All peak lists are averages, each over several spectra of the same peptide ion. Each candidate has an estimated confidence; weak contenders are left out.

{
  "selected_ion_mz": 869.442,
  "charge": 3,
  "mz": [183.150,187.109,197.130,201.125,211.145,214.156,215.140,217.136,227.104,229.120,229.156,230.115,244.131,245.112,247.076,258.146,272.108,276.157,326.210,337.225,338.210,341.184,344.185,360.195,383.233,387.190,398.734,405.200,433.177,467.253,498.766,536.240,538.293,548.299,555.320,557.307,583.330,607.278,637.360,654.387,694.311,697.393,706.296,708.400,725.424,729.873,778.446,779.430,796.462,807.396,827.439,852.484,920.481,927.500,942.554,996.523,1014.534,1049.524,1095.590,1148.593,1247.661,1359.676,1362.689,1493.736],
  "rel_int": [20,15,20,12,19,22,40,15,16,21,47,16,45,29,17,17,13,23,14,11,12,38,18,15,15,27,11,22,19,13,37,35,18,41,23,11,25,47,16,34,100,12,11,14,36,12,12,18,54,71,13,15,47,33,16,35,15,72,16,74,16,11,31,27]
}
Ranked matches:
- QIIEAVAAMSVMDVVELISAMEEK	high
Mods: none
Molecular formula: C112H192N26O38S3
Calculated monoisotopic mass: 2605.3053 Da
Protein: Large ribosomal subunit protein bL12 (rplL, P0A7K2)
Protein positions: 7-30
Identified fragments:
276.16: y2
405.20: y3
536.24: y4
607.28: y5
694.31: y6
807.40: y7
920.48: y8
1049.52: y9
1148.59: y10
1247.66: y11
1362.69: y12
1493.74: y13
555.32: b5
654.39: b6
725.42: b7
796.46: b8
927.50: b9
1014.53: b10
1359.68: b13
258.15: y2-18
387.19: y3-18
337.23: b3-18
338.21: b3-17
467.25: b4-17
538.29: b5-17
637.36: b6-17
708.40: b7-17
778.45: b8-18
779.43: b8-17
996.52: b10-18
1095.59: b11-18
214.16: a2
187.11: internal-SV
201.13: internal-IS
229.12: internal-VE
247.08: internal-MD
433.18: internal-SVMD

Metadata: Taxon: Escherichia coli. Tandem mass spectra were obtained by HCD.